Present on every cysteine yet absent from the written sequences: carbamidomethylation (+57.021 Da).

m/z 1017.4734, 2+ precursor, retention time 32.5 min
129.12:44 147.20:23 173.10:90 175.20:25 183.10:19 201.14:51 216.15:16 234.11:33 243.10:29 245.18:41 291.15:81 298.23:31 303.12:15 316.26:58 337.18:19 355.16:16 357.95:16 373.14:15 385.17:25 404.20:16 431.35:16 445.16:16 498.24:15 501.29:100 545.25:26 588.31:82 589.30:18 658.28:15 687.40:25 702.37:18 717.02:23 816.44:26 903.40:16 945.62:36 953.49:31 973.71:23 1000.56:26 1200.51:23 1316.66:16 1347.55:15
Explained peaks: {"y1-18": 129.12, "y1": 147.20, "a2": 173.10, "b2-18": 183.10, "b2": 201.14, "y2-18": 216.15, "y2": 234.11, "y3": 291.15, "b3-18": 298.23, "b3": 316.26, "y4": 404.20, "b4": 445.16, "b5-18": 498.24, "y5": 501.29, "b10(2+)": 545.25, "y6": 588.31, "y6 isotope": 589.30, "y7": 687.40, "y13(2+)": 702.37, "y8": 816.44, "y9": 945.62, "b11-18": 1200.51, "y12": 1316.66, "b12": 1347.55}
Putative peptide: SLDEADSENKEEVSPLGSK (confident)
Elemental formula: C83H136N22O37
Error: -5.6 ppm
Bond coverage: 14 of 18

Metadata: The analysed material came from Homo sapiens. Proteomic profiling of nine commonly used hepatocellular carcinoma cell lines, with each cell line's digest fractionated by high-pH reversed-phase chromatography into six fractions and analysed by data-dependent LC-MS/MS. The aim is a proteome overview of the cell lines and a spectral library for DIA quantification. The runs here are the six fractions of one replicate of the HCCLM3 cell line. The sample: run type: fraction series; strain: HCCLM3; material: cultured cells; health: hepatocellular carcinoma; medium: DMEM with 10% fetal bovine serum; extract: whole-cell lysate tryptic peptides, high-pH reversed-phase fractionated; fraction: 1. The sample was digested using trypsin. Which instrument and fragmentation? Q Exactive HF and HCD. Fragment m/z values are accurate only to about 0.5.